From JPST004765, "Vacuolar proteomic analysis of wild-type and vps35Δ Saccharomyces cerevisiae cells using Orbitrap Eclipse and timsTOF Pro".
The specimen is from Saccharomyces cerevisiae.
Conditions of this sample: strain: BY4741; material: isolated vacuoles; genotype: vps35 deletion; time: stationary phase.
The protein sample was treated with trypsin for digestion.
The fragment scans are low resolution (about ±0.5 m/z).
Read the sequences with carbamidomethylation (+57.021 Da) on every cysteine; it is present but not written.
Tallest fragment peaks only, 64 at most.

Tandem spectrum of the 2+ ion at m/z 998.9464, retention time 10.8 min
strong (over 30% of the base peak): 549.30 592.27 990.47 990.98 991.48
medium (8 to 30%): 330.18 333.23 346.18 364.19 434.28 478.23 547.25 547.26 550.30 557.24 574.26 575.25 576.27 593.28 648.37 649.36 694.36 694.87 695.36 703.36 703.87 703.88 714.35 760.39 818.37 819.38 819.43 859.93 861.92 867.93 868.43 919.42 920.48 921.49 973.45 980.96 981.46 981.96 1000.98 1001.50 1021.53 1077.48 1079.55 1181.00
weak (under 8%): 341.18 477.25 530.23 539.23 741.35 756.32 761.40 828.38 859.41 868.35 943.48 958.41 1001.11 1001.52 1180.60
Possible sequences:
1. DFTNNPETGTTGNVDTTGR | 99%
Mods: none | Theoretical neutral mass: 1995.8770 Da | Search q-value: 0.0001
Labelled peaks:
  333.23 y3
  346.18 b3-H2O
  364.19 b3
  434.28 y4
  478.23 b4
  549.30 y5
  550.30 y5 iso1
  574.26 b5-H2O
  575.25 b5-NH3
  576.27 b5-NH3 iso1
  592.27 b5
  593.28 b5 iso1
  648.37 y6
  703.36 y14++
  760.39 y15++
  818.37 b7
  819.43 y8
  867.93 y17++
  919.42 b8
  920.48 y9
  921.49 y9 iso1
  958.41 b9-H2O
  1021.53 y10
  1077.48 b10